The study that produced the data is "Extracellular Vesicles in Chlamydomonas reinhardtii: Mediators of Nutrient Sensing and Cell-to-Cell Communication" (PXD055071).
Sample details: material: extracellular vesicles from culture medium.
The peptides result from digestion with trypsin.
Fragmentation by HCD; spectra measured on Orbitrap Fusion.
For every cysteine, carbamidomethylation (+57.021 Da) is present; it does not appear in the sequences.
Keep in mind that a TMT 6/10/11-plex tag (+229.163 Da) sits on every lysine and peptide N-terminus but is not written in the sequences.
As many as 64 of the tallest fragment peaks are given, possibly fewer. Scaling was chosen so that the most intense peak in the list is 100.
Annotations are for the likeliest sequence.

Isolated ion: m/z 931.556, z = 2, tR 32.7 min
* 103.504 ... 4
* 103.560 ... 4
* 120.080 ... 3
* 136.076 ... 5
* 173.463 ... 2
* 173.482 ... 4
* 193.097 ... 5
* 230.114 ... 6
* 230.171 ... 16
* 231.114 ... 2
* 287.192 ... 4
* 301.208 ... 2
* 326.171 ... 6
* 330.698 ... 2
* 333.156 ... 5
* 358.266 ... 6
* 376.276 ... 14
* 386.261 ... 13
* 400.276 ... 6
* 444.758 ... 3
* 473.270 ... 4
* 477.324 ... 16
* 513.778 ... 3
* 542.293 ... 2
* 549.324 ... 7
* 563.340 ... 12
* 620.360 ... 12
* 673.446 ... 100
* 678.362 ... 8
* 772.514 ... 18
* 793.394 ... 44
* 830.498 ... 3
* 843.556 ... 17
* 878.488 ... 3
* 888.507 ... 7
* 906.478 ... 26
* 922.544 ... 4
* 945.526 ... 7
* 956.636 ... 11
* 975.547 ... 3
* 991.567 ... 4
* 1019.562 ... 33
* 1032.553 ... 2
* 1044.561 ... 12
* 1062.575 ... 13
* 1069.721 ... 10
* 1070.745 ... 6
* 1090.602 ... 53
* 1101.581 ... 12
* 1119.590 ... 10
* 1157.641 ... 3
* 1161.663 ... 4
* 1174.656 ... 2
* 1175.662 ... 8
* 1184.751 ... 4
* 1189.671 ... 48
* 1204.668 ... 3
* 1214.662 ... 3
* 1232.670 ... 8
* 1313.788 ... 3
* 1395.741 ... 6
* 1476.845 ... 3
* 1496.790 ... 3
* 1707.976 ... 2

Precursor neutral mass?
1861.097 Da, calculated as (m/z − 1.00728) × 2.

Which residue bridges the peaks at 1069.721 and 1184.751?
The interval measures 115.030 and matches aspartate (D), residue mass 115.027.

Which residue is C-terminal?
Lysine (K)

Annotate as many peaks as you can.
376.276,y(1)
477.324,y(2)
673.446,y(4)
772.514,y(5)
843.556,y(6)
956.636,y(7)
1069.721,y(8)
1184.751,y(9)
1313.788,y(10)
1476.845,y(11)
287.192,b(1)
386.261,b(2)
549.324,b(3)
678.362,b(4)
793.394,b(5)
906.478,b(6)
1019.562,b(7)
1090.602,b(8)
1189.671,b(9)
358.266,a(2)
878.488,a(6)
991.567,a(7)
922.544,parent-18^2+
136.076,Y immonium
230.171,cleaved tag

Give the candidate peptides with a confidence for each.
#1 GVYEDLLAVPVTK | 99%

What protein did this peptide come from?
proline--tRNA ligase (CHLRE_10g429100v5, A0A2K3D9Q8), residues 240 to 252.

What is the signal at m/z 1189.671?
The ion observed at m/z 1189.671 is b(9). It represents the first 9 residues (GVYEDLLAV), charge 1+.